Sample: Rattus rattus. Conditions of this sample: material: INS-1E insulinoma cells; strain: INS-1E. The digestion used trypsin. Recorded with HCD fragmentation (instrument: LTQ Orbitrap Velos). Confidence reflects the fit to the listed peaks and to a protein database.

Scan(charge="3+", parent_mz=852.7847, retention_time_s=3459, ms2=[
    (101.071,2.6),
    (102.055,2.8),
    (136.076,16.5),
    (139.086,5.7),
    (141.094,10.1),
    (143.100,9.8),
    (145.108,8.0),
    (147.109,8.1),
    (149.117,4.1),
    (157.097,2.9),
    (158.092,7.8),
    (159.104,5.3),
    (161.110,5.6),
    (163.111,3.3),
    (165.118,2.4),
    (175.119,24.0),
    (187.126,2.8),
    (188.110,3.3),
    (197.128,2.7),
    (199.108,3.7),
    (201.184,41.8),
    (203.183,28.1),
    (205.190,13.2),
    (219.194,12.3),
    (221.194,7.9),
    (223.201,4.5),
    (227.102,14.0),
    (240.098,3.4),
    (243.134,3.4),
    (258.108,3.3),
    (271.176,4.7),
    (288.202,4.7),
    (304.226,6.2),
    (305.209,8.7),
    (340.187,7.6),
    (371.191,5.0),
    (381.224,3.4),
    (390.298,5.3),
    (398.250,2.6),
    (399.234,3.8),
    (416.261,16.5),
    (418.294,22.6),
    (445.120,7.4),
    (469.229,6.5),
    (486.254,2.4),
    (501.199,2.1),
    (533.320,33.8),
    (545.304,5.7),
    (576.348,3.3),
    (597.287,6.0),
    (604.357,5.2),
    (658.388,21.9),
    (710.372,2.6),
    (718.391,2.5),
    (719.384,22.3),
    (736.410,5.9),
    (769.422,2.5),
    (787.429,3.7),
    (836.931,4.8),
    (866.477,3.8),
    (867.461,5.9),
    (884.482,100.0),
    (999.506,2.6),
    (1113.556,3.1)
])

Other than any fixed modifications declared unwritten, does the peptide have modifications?
Yes, specifically an iTRAQ 8-plex tag on the N-terminus and an iTRAQ 8-plex tag on K5.

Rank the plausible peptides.
[iTRAQ8plex]-LDADK[iTRAQ8plex]YENDPELEQIR (confidence 99%)

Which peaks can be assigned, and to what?
y1 175.119; y2 288.202; y3 416.261; y4 545.304; y5 658.388; y6 787.429; y7 884.482; y8 999.506; y9 1113.556; b1 418.294; b2 533.320; b3 604.357; b4 719.384; b5 2+ 576.348; b9 2+ 836.931; y1-NH3 158.092; y2-NH3 271.176; y3-H2O 398.250; y3-NH3 399.234; y6-H2O 769.422; y7-H2O 866.477; y7-NH3 867.461; a1 390.298; internal PE-CO 199.108; internal PE 227.102; internal EQ-H2O 240.098; internal EL 243.134; internal EQ 258.108; internal PEL 340.187; internal LEQ 371.191; internal PELE 469.229; internal PELEQ 597.287; internal PELEQI 710.372; immonium Q 101.071; immonium E 102.055; immonium Y 136.076; whole tag 305.209

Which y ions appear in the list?
y1, y2, y3, y4, y5, y6, y7, y8 and y9.

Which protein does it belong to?
Acireductone dioxygenase (Adi1, Q562C9, Rattus norvegicus), residues 41 to 56.